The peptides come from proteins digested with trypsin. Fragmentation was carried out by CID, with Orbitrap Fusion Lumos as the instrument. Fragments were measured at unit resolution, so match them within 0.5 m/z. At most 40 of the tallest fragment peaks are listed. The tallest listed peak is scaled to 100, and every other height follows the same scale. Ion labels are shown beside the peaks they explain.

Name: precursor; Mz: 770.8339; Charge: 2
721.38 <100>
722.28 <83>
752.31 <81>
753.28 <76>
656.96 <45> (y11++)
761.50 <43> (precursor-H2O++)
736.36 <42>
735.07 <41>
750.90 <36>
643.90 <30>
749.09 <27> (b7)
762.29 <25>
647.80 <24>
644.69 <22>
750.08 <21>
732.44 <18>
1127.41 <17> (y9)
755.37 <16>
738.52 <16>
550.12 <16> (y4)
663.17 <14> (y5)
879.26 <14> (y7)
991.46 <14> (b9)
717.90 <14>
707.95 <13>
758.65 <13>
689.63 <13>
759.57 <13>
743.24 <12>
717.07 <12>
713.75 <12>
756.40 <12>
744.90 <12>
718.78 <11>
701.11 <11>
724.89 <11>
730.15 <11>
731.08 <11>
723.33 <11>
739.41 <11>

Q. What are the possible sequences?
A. DIGQTM(ox)SEIC(cam)NEK (prob. 99%)

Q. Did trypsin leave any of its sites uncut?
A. Missed sites: 0.